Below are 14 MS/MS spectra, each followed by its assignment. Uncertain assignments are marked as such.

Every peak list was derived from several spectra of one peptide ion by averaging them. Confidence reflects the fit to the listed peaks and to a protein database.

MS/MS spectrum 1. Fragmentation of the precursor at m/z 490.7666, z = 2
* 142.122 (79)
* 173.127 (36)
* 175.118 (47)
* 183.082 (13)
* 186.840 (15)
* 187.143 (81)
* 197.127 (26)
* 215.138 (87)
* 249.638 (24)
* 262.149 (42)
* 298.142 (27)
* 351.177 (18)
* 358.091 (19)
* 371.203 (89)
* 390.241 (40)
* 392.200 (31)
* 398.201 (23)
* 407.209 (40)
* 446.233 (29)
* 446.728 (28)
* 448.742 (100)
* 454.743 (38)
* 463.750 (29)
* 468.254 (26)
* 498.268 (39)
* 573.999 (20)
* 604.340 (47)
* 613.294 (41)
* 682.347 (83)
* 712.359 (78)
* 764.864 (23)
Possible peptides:
* LTVDK[Hex]SR, probability 99%
Elemental formula: C40H73N11O17
Calculated monoisotopic mass: 979.5186 Da
Assignments: y1 = 175.118, a2 = 187.143, b2-H2O = 197.127, b2 = 215.138, y2 = 262.149, b5-H2O++ = 351.177

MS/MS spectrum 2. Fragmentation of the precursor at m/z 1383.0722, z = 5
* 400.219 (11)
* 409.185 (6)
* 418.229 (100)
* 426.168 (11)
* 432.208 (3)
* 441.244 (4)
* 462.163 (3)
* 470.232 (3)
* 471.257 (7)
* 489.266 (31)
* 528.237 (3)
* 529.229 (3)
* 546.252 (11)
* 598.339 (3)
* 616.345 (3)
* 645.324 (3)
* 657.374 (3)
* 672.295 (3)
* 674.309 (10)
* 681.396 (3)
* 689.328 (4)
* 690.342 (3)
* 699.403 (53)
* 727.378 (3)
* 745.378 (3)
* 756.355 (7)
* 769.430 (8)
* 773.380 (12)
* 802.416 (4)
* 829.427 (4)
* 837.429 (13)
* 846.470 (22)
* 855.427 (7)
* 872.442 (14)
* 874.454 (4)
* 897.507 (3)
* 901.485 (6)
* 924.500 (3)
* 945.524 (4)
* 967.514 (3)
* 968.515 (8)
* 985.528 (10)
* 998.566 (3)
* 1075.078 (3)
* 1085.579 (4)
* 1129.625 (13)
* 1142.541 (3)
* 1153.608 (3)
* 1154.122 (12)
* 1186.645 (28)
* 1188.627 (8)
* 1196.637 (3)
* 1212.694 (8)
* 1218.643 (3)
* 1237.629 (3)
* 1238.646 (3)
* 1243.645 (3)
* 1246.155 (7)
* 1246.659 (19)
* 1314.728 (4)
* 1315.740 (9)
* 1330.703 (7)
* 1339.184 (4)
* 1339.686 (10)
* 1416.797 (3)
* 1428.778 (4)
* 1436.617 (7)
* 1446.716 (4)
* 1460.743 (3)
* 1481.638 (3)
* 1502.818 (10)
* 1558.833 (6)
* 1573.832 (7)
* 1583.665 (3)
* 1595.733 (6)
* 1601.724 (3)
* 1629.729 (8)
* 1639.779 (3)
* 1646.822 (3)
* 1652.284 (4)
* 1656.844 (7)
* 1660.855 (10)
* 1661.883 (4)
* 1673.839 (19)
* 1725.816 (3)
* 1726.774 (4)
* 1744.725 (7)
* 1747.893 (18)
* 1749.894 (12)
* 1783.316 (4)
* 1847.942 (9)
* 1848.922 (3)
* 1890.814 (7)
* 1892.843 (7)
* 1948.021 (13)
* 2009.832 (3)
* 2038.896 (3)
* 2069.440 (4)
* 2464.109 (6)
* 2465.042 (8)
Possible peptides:
* DTSKNQVVLKVTNMDPADTATYYC[Carbamidomethyl]ARDMIFNFYFDVWGQGTTVTVSSASTKGPSVFPLAPSSK, probability 90%
Elemental formula: C308H469N77O98S3
Calculated monoisotopic mass: 6910.3245 Da
Assignments: y4-H2O = 400.219, internal FNF = 409.185, y4 = 418.229, internal YFD = 426.168, b4 = 432.208, internal NQVV = 441.244, internal TNMD = 462.163, y5-H2O = 471.257, y5 = 489.266, b5-H2O = 528.237, b5-NH3 = 529.229, b5 = 546.252, b11-NH3++ = 598.339, y19+++ = 616.345, b12++ = 657.374, b6 = 674.309, y7-H2O = 681.396, y7 = 699.403, a7 = 745.378, b7-NH3 = 756.355, b7 = 773.380, y8-NH3 = 829.427, b15++ = 837.429, y8 = 846.470, b8-NH3 = 855.427, b8 = 872.442, y18++ = 874.454, y9 = 945.524, b9-H2O = 967.514, b9-NH3 = 968.515, b9 = 985.528, y11 = 1129.625, y24++ = 1153.608, y12 = 1186.645, b11 = 1212.694, y26++ = 1246.155, y26++ M+1 = 1246.659, y13 = 1314.728, y27-NH3++ = 1330.703, y27++ = 1339.184, y27++ M+1 = 1339.686, y15 = 1502.818, b14 = 1558.833, y16 = 1573.832, b15-NH3 = 1656.844, y17 = 1660.855, y17 M+1 = 1661.883, b15 = 1673.839, y18 = 1747.893, y20 = 1948.021

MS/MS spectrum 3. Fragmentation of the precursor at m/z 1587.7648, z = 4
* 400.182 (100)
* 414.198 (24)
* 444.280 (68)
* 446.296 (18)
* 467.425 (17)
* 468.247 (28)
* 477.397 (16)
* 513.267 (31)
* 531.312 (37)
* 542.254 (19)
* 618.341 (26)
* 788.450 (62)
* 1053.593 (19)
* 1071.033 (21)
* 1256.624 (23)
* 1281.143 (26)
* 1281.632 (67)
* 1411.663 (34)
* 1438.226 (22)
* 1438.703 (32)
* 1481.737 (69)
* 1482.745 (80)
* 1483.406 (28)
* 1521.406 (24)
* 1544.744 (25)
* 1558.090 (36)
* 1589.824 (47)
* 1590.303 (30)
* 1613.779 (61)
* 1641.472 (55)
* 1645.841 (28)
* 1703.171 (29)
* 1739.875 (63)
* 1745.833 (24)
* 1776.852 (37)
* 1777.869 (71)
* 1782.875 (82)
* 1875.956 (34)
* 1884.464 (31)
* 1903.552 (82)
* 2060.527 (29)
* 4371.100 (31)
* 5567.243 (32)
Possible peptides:
* VDNALQSGNSQESVTEQDSKDSTYSLSSTLTLSKADYEKHKVYAC[Carbamidomethyl]EVTHQGLSSPVTK, probability 90%
Elemental formula: C268H428N74O102S
Calculated monoisotopic mass: 6347.0300 Da
Assignments: b4 = 400.182, internal DNAL = 414.198, y4 = 444.280, b5 = 513.267, y5 = 531.312, y6 = 618.341, y8 = 788.450, y19++ = 1071.033, y22++ = 1281.143, y22++ M+1 = 1281.632, b14-H2O = 1411.663, y25++ = 1438.226, y26++ = 1481.737, y40+++ = 1482.745, y15 = 1613.779, y16 = 1776.852, y16 M+1 = 1777.869, y32++ = 1782.875, y17 = 1875.956

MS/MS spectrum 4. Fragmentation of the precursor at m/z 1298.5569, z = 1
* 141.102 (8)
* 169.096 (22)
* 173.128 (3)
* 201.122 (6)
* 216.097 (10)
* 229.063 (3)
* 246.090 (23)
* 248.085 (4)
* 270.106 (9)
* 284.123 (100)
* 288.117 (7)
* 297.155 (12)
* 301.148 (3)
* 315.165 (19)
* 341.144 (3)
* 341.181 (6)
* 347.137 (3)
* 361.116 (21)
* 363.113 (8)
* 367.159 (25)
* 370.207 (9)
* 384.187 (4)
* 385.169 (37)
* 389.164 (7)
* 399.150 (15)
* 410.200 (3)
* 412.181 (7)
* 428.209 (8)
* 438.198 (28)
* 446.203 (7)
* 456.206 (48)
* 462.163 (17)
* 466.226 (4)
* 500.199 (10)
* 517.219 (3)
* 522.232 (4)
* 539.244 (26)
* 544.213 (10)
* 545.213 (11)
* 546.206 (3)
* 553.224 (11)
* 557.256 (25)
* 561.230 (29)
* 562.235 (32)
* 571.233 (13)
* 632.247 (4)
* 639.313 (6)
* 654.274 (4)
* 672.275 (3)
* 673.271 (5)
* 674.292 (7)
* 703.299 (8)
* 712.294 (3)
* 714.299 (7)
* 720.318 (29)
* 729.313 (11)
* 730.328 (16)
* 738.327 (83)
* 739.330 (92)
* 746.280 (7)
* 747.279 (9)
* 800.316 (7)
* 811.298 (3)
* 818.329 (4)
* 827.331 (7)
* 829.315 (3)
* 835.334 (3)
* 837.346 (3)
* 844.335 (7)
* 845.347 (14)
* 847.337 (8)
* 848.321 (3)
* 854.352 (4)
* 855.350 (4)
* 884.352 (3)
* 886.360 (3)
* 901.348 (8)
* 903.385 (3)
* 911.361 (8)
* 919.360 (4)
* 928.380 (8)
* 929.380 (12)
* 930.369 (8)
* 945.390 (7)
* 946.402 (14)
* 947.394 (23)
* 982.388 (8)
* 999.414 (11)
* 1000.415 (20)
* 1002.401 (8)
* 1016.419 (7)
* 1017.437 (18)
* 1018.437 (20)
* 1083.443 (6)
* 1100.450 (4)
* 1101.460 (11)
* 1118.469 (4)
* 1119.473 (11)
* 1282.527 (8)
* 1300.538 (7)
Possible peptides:
* VTNMDPADTATY, probability 99%
Elemental formula: C54H83N13O22S
Calculated monoisotopic mass: 1297.5496 Da
Assignments: a2 = 173.128, b2 = 201.122, b3 = 315.165, b4 = 446.203, b5 = 561.230, b7-NH3 = 712.294, y7-H2O = 720.318, b7 = 729.313, y7 = 738.327, b8-NH3 = 827.331, y8-H2O = 835.334, b8 = 844.335, b9-NH3 = 928.380, b9 = 945.390, b10-NH3 = 999.414, b10 = 1016.419, b11-NH3 = 1100.450

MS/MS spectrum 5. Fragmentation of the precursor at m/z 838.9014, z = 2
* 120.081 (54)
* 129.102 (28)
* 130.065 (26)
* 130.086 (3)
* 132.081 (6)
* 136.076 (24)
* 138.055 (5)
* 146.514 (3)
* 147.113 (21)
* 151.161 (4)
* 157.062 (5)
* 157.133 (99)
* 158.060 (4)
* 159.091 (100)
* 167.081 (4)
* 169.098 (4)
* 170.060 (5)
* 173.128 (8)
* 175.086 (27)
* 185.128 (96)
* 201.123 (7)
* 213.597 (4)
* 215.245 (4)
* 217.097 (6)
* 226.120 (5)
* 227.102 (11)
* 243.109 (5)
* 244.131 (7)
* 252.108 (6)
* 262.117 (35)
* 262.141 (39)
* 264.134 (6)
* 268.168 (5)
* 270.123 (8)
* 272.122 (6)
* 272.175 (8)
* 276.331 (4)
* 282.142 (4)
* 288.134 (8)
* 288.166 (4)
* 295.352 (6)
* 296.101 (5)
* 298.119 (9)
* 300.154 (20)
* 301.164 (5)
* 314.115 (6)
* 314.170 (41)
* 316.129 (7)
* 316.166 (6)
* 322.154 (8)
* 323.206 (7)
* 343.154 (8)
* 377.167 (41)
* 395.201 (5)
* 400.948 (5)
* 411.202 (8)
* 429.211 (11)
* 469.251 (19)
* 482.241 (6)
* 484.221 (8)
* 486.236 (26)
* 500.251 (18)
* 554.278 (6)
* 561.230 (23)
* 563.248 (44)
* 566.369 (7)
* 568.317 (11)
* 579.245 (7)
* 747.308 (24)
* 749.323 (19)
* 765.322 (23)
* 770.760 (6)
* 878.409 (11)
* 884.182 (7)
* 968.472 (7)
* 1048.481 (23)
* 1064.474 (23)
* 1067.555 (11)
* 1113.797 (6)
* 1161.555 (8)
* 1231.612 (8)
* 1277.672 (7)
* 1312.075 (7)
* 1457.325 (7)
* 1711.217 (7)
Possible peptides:
* ALEWLADIW[Oxidation]WDDK, probability 75%
* ALEWLADIWW[Oxidation]DDK, probability 20%
The site of the modification is ambiguous.
Assignments (best match): y1-H2O = 129.102, y1-NH3 = 130.086, y1 = 147.113, a2 = 157.133, imm. W = 159.091, b2 = 185.128, y2-H2O = 244.131, y2 = 262.141, internal EW-CO = 288.134, internal IW[Oxidation]-CO = 288.166, internal EW-H2O = 298.119, internal LAD = 300.154, b3 = 314.170, internal EW = 316.129, internal IW[Oxidation] = 316.166, y3 = 377.167, internal LEW-H2O = 411.202, internal LEW = 429.211, b4-H2O = 482.241, internal WLAD = 486.236, b4 = 500.251, y4 = 563.248, y5-H2O = 747.308, y5 = 765.322, y6 = 878.409, y8 = 1064.474

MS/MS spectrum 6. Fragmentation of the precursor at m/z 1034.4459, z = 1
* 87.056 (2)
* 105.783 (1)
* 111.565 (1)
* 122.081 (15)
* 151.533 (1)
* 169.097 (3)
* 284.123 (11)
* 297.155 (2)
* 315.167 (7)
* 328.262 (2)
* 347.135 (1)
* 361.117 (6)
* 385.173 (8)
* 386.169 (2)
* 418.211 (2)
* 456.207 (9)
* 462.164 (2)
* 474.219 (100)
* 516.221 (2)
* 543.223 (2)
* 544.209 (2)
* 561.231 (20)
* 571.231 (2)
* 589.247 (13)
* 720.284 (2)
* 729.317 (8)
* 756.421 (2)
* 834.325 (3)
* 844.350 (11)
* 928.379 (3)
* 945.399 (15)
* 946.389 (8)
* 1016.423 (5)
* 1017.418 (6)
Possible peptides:
* VTNMDPADTA, probability 99%
Elemental formula: C41H67N11O18S
Calculated monoisotopic mass: 1033.4386 Da
Assignments: imm. N = 87.056, internal PA = 169.097, internal DPA = 284.123, b3 = 315.167, internal TNM = 347.135, internal NMD = 361.117, internal PADT = 385.173, internal PADT M+1 = 386.169, y5-H2O = 456.207, internal TNMD = 462.164, y5 = 474.219, b5-H2O = 543.223, b5-NH3 = 544.209, b5 = 561.231, y6-H2O = 571.231, y6 = 589.247, y7 = 720.284, b7 = 729.317, y8 = 834.325, b8 = 844.350, b9-NH3 = 928.379, b9 = 945.399, b9 M+1 = 946.389, prec-NH3 = 1017.418

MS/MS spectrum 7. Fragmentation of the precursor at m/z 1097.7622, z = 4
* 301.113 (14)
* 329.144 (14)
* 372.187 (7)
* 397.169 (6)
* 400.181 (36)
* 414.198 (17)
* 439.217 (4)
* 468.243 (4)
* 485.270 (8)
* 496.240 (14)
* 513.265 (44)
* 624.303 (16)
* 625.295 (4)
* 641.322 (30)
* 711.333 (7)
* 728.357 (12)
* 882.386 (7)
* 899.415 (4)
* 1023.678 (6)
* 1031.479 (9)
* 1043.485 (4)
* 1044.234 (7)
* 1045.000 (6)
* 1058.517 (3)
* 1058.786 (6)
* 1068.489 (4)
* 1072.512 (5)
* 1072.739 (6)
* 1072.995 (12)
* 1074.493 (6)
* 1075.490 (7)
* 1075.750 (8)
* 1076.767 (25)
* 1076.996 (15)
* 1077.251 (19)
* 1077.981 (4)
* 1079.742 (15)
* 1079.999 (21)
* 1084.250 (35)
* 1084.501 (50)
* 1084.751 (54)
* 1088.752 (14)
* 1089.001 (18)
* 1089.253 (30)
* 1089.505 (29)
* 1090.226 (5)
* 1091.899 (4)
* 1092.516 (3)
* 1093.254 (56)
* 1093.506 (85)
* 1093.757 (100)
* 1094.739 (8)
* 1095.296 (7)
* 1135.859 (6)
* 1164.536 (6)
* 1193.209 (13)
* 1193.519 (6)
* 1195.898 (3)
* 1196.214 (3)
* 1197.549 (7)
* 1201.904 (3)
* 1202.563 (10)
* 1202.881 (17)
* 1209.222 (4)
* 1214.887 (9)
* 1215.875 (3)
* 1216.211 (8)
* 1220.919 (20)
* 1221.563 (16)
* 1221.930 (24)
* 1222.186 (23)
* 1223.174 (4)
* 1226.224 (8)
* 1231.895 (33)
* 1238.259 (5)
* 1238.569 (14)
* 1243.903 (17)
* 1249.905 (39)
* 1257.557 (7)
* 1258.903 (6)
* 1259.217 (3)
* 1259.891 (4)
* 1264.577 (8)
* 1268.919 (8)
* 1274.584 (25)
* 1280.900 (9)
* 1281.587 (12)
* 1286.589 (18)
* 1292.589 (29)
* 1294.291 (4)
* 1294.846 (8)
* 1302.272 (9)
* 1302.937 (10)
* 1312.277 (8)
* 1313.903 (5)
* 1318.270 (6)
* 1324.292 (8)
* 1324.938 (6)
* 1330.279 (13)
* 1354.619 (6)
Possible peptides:
* VDNALQSGNSQESVTEQDSKDSTYSLSSTLTLSKADYEK[Hex], probability 45%
* VDNALQSGNSQESVTEQDSK[Hex]DSTYSLSSTLTLSKADYEK, probability 10%
The site of the modification is ambiguous.
Assignments (best match): internal DNA = 301.113, b3 = 329.144, a4 = 372.187, b4 = 400.181, internal DNAL = 414.198, a5 = 485.270, b5-NH3 = 496.240, b5 = 513.265, b6-NH3 = 624.303, b6 = 641.322, b7-NH3 = 711.333, b7 = 728.357, b9-NH3 = 882.386, b9 = 899.415, y37++++ = 1044.234, y38++++ = 1072.995, prec-H2O++++ = 1093.254, prec-NH3++++ = 1093.506, prec-NH3++++ M+1 = 1093.757, y31+++ = 1201.904, y32+++ = 1220.919, y33+++ = 1249.905, b24++ = 1292.589, y35+++ = 1330.279

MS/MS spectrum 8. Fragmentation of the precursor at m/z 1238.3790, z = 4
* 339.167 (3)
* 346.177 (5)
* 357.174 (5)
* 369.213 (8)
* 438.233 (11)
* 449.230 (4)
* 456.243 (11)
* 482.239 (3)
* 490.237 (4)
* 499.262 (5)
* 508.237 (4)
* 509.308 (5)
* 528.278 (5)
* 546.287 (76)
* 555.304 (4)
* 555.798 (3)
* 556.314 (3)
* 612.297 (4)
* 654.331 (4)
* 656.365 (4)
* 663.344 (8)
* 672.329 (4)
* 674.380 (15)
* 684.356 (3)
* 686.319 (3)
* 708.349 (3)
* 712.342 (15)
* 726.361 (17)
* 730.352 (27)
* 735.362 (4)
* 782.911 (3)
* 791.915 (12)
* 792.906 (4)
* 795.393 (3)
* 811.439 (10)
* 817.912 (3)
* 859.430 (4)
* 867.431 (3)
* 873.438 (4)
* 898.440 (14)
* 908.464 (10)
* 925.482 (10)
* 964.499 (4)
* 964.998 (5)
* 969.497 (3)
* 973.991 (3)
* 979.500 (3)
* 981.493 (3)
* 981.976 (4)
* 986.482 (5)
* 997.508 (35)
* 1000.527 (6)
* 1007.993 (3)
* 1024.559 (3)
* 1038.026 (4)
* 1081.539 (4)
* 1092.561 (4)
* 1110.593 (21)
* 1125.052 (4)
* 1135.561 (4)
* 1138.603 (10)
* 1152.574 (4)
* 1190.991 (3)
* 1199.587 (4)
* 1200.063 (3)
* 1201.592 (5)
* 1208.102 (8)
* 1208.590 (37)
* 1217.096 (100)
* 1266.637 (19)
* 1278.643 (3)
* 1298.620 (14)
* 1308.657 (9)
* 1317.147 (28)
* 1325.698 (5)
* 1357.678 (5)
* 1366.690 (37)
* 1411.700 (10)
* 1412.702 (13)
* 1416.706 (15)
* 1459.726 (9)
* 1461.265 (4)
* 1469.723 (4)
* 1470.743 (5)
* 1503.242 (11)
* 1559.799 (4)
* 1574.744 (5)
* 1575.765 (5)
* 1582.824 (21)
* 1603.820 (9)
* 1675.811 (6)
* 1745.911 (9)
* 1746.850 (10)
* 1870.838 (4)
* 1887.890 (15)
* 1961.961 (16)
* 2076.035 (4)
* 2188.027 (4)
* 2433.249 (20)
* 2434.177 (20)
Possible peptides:
* TSGVHTFPAVLQSSGLYSLSSVVTVPSSSLGTQTYIC[Carbamidomethyl]NVNHKPSNTK, probability 99%
Elemental formula: C216H345N59O72S
Calculated monoisotopic mass: 4949.4869 Da
Assignments: internal TFP = 346.177, y4 = 449.230, b5 = 482.239, b10-H2O++ = 490.237, b10++ = 499.262, internal PAVLQ = 509.308, y5-H2O = 528.278, y5 = 546.287, b11++ = 555.798, b13-H2O++ = 654.331, y6-H2O = 656.365, b13++ = 663.344, y6 = 674.380, b7-H2O = 712.342, b15-H2O++ = 726.361, b7 = 730.352, b15++ = 735.362, b16-H2O++ = 782.911, b16++ = 791.915, y7 = 811.439, b17++ = 873.438, b9 = 898.440, y8-NH3 = 908.464, y8 = 925.482, b19-H2O++ = 964.499, b19-NH3++ = 964.998, b10-H2O = 979.500, y17++ = 981.493, b10 = 997.508, b20-H2O++ = 1007.993, y9 = 1024.559, y18++ = 1038.026, y19++ = 1081.539, b11-H2O = 1092.561, b11 = 1110.593, y20++ = 1125.052, y10 = 1138.603, b24-NH3++ = 1201.592, y22-H2O++ = 1208.102, y22-NH3++ = 1208.590, y22++ = 1217.096, y23++ = 1266.637, y11 = 1298.620, b13-NH3 = 1308.657, y24++ = 1317.147, b13 = 1325.698, y25-H2O++ = 1357.678, y25++ = 1366.690, y12 = 1411.700, b14 = 1412.702, y27++ = 1459.726, b15 = 1469.723, b15 M+1 = 1470.743, y28++ = 1503.242, y29++ = 1559.799, y13 = 1574.744, y13 M+1 = 1575.765, b16 = 1582.824, y14 = 1675.811, b17 = 1745.911, y16-NH3 = 1887.890, y17 = 1961.961, y22 = 2433.249

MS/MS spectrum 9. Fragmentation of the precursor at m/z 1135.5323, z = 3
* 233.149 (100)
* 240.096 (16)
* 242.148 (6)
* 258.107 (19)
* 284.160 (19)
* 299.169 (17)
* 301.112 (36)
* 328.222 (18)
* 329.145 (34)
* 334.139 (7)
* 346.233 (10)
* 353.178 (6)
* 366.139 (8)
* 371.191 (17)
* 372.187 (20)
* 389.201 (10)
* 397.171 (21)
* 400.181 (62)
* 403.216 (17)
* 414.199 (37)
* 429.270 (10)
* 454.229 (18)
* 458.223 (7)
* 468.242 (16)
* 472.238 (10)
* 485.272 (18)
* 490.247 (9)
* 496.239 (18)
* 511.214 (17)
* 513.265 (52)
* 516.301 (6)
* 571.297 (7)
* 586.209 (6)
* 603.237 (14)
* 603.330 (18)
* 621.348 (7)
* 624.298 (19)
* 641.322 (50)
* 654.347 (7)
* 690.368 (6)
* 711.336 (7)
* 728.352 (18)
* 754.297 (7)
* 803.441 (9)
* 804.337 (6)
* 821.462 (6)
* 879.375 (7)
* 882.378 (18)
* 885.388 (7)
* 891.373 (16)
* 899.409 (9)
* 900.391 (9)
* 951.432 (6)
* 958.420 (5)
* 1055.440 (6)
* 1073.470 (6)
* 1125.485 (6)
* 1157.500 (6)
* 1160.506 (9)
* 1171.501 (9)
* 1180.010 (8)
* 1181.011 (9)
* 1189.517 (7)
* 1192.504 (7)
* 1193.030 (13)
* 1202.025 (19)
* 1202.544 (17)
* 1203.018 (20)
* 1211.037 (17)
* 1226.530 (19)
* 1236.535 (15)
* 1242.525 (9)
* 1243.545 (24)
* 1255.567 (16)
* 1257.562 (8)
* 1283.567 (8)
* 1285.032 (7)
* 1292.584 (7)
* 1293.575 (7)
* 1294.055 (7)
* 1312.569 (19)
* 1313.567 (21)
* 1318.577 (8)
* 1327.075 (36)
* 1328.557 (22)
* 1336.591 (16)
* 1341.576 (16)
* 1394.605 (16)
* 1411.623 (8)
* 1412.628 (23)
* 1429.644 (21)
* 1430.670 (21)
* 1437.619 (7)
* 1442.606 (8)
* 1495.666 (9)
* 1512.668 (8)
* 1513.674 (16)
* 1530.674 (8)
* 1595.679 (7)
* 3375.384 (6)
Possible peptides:
* VDNALQSGNSQESVTEQDSKDSTYSLSSTLTL, probability 90%
Elemental formula: C139H226N38O61
Calculated monoisotopic mass: 3403.5751 Da
Assignments: y2 = 233.149, internal QE-H2O = 240.096, internal LQ = 242.148, internal QE = 258.107, internal NAL = 299.169, internal DNA = 301.112, y3-H2O = 328.222, b3 = 329.145, y3 = 346.233, a4 = 372.187, internal LSST = 389.201, b4 = 400.181, internal STLT = 403.216, internal DNAL = 414.199, y4-H2O = 429.270, internal VTEQ = 458.223, a5 = 485.272, b5-NH3 = 496.239, b5 = 513.265, y5-H2O = 516.301, y6-H2O = 603.330, y6 = 621.348, b6-NH3 = 624.298, b6 = 641.322, b7-NH3 = 711.336, b7 = 728.352, y8-H2O = 803.441, y8 = 821.462, b9-NH3 = 882.378, b9 = 899.409, b22++ = 1160.506, b23-H2O++ = 1202.025, b23-NH3++ = 1202.544, b23++ = 1211.037, b12-NH3 = 1226.530, b12 = 1243.545, b24-H2O++ = 1283.567, b24++ = 1292.584, b13-H2O = 1312.569, b13-NH3 = 1313.567, b25-H2O++ = 1327.075, b14-H2O = 1411.623, b14-NH3 = 1412.628, b14 = 1429.644, b14 M+1 = 1430.670, y27-H2O++ = 1437.619, b15-H2O = 1512.668, b15-NH3 = 1513.674, b15 = 1530.674

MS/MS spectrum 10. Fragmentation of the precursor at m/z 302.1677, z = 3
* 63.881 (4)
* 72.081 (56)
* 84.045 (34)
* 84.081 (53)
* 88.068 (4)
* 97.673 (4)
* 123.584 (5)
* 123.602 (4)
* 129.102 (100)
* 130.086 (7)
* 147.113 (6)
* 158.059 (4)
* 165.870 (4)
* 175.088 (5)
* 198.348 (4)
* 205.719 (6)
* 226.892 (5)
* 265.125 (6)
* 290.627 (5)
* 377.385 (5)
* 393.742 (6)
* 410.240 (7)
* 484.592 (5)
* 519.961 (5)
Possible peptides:
* EAK[Oxidation]VQWK, probability 60%
Assignments: imm. V = 72.081, imm. E-H2O = 84.045, imm. K-NH3 = 84.081, y1-H2O = 129.102, y1-NH3 = 130.086, y1 = 147.113

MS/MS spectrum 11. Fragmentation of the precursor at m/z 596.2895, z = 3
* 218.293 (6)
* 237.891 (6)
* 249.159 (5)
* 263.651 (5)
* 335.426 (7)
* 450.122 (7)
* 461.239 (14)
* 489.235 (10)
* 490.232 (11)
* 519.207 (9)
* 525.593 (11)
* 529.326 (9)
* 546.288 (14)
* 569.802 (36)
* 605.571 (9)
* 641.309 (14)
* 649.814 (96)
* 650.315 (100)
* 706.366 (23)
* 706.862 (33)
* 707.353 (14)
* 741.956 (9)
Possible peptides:
* Q[Gln->pyro-Glu]TYIC[Carbamidomethyl]NVNHKPSNTK, probability 90%
Elemental formula: C76H119N23O25S
Calculated monoisotopic mass: 1785.8468 Da
Assignments: a4 = 461.239, b4 = 489.235, y13+++ = 525.593, y5 = 546.288, y10++ = 569.802, y11-NH3++ = 641.309, y11++ = 649.814, y11++ M+1 = 650.315, y12++ = 706.366, y12++ M+1 = 706.862, y12++ M+2 = 707.353

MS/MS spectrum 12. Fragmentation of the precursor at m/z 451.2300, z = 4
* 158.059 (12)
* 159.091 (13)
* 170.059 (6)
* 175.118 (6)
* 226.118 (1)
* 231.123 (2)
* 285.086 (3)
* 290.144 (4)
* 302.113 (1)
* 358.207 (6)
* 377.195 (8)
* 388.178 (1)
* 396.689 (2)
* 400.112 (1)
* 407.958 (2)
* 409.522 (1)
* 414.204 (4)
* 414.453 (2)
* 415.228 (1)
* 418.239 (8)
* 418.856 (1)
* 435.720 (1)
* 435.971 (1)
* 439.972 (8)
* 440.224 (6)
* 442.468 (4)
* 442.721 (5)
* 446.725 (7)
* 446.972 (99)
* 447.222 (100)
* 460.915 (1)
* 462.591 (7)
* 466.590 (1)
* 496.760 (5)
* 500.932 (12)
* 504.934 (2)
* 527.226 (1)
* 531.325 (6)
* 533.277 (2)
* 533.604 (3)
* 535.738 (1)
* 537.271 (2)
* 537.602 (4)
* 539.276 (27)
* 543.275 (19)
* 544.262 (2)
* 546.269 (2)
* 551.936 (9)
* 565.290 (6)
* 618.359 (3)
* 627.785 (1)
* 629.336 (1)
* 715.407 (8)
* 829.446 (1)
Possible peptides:
* WDDKKHYNPSLKDR, probability 99%
Elemental formula: C80H120N24O24
Calculated monoisotopic mass: 1800.8907 Da
Assignments: imm. W = 159.091, y1 = 175.118, y2 = 290.144, b2 = 302.113, y6++ = 358.207, y9+++ = 377.195, b6-H2O++ = 396.689, y7++ = 415.228, y3 = 418.239, prec-H2O++++ = 446.725, prec-NH3++++ = 446.972, prec-NH3++++ M+1 = 447.222, y11+++ = 462.591, y8++ = 496.760, y12+++ = 500.932, b4-H2O = 527.226, y4 = 531.325, b8-NH3++ = 535.738, y13+++ = 539.276, y9++ = 565.290, y5 = 618.359, y10++ = 629.336, y6 = 715.407, y7 = 829.446

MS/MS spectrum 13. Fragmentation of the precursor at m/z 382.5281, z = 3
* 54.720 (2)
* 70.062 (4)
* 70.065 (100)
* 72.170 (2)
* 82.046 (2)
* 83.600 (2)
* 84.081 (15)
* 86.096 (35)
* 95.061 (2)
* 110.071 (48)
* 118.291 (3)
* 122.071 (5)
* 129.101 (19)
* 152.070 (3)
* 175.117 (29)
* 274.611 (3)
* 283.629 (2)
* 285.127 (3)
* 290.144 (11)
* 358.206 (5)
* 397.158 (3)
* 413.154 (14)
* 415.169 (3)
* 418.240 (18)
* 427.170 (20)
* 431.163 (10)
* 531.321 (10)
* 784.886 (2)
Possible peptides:
* H[Oxidation]YNPSLKDR, probability 98%
Elemental formula: C49H76N16O16
Calculated monoisotopic mass: 1144.5625 Da
Assignments: imm. P = 70.065, imm. K-NH3 = 84.081, imm. L/I = 86.096, imm. H = 110.071, y1 = 175.117, y2 = 290.144, y6++ = 358.206, b3-H2O = 413.154, y3 = 418.240, b3 = 431.163, y4 = 531.321

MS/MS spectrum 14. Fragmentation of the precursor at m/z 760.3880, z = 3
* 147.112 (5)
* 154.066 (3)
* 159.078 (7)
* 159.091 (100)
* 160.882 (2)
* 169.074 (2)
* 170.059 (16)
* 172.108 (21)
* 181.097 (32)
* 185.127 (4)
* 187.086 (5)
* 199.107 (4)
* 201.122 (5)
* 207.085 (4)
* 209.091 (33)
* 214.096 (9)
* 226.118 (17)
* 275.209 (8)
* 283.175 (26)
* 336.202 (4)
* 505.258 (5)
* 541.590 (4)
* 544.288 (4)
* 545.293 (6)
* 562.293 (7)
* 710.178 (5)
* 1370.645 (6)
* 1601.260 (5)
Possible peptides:
* Q[Gln->pyro-Glu]PPGKALEWLADIWWDDKK, probability 90%
Elemental formula: C109H155N25O29
Calculated monoisotopic mass: 2278.1423 Da
Assignments: y1 = 147.112, imm. W = 159.091, a2 = 181.097, internal AL = 185.127, b2 = 209.091, y2 = 275.209, internal PGK = 283.175, y4 = 505.258, b6-H2O = 544.288, b6 = 562.293

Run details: Fragmentation was done with HCD.